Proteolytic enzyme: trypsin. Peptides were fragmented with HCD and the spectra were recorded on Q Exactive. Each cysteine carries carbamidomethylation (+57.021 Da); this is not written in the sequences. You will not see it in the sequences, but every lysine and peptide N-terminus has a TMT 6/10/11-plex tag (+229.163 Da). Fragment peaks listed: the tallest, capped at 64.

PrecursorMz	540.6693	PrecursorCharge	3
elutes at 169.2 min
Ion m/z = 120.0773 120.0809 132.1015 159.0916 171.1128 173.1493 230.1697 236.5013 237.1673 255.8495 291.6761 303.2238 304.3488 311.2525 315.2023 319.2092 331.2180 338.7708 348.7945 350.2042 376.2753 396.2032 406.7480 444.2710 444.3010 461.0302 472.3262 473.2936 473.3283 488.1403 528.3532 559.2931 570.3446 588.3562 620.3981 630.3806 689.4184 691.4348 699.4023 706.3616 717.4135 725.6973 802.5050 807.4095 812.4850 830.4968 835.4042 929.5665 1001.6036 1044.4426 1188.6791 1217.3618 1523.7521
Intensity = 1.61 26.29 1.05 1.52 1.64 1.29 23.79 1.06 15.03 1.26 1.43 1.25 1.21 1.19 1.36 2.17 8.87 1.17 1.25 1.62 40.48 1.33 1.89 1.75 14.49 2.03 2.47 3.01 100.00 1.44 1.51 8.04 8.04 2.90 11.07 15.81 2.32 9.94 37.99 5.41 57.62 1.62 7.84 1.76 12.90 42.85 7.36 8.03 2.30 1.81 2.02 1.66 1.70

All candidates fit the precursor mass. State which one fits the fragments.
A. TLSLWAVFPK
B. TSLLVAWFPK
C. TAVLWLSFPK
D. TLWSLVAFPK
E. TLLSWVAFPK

The answer is D. Matches among the b and y ions: 7 for A, 5 for B, 5 for C, 11 for D and 9 for E.

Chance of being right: 0.99
Ion assignments:
- Imm-F, 120.08
- Imm-W, 159.09
- int VA, 171.11
- whole tag, 230.17
- y2^2, 237.17
- a1, 303.22
- b1, 331.22
- y1, 376.28
- b2, 444.30
- y2, 473.33
- y3, 620.40
- b3, 630.38
- a4, 689.42
- y4, 691.43
- b4-H2O, 699.40
- b4, 717.41
- a5, 802.51
- b5-H2O, 812.49
- b5, 830.50
- b6, 929.57